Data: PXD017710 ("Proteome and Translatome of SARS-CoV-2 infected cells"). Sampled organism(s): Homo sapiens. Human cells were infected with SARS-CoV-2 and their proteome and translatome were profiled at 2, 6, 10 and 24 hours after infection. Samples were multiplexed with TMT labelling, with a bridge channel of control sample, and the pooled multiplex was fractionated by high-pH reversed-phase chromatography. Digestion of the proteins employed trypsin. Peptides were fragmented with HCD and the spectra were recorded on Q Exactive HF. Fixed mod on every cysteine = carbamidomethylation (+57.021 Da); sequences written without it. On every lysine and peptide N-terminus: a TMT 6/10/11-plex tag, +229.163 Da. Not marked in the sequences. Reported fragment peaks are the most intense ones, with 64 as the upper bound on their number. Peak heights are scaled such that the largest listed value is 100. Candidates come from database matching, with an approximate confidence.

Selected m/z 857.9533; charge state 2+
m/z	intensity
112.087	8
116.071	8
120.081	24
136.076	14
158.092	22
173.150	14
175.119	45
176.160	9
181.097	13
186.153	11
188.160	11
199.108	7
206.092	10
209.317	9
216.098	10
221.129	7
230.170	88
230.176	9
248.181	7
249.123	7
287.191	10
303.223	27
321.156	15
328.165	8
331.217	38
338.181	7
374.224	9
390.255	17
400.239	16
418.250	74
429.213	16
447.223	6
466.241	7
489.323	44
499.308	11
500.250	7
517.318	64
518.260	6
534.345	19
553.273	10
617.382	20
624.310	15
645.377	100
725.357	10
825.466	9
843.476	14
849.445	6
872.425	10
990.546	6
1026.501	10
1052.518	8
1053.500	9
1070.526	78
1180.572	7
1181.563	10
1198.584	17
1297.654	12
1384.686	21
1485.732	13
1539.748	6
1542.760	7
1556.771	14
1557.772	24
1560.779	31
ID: TSVQPTFTASQYR
Assignment confidence: near certain
PTMs: only the fixed ones | Chemical formula: C73[13C]4H120N19[15N]O24 | Monoisotopic mass: 1713.8889 Da | Explained intensity: 78% | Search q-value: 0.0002 | Species: Homo sapiens | Order taken from the database: P5-T6
Fragment matches: R-NH3 immonium = 112.09, F immonium = 120.08, Y immonium = 136.08, y1-NH3 = 158.09, y1 = 175.12, int PT-H2O = 181.10, int PT = 199.11, int SQ = 216.10, int TF-CO = 221.13, whole tag = 230.17, int TF = 249.12, a1 = 303.22, y2-NH3 = 321.16, b1 = 331.22, y2 = 338.18, a2 = 390.26, b2-H2O = 400.24, b2 = 418.25, int PTFT = 447.22, y3 = 466.24, a3 = 489.32, b3-H2O = 499.31, b3 = 517.32, int PTFTA = 518.26, y4 = 553.27, a4 = 617.38, y5 = 624.31, b4 = 645.38, y6 = 725.36, b6-H2O = 825.47, b6 = 843.48, precursor-NH3++ = 849.45, y7 = 872.43, b7 = 990.55, y9-H2O = 1052.52, y9-NH3 = 1053.50, y9 = 1070.53, y10-H2O = 1180.57, y10-NH3 = 1181.56, y10 = 1198.58, y11 = 1297.65, y12 = 1384.69